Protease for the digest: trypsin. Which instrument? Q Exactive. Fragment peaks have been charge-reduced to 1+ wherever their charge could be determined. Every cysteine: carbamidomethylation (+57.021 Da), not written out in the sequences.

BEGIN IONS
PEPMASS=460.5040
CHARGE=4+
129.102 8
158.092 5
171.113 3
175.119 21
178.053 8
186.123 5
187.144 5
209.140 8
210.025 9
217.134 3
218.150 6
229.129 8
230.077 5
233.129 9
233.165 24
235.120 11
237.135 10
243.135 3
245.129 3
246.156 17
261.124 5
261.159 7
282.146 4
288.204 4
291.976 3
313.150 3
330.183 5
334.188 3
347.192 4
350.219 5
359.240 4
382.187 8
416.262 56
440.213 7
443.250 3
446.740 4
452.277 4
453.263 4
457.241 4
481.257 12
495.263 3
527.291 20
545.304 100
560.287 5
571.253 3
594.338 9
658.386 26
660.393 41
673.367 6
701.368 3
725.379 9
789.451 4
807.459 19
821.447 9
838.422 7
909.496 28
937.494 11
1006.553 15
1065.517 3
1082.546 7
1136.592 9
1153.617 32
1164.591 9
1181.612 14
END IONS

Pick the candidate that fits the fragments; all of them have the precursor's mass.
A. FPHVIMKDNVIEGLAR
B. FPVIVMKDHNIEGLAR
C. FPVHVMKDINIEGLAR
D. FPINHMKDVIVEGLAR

It is A, FPHVIMKDNVIEGLAR.

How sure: 0.99
Explained peaks: 158.092 y1-NH3, 171.113 internal GL, 175.119 y1, 209.140 internal HV-CO, 217.134 a2, 229.129 y2-NH3, 230.077 internal DN, 235.120 internal PH, 237.135 internal HV, 243.135 internal IE, 245.129 b2, 246.156 y2, 334.188 internal PHV, 350.219 internal HVI, 359.240 y3, 382.187 b3, 416.262 y4, 453.263 a4, 457.241 internal KDNV, 481.257 b4, 527.291 y5-H2O, 545.304 y5, 594.338 b5, 658.386 y6, 725.379 b6, 1065.517 b9-NH3, 1082.546 b9, 1153.617 a10, 1164.591 b10-NH3, 1181.612 b10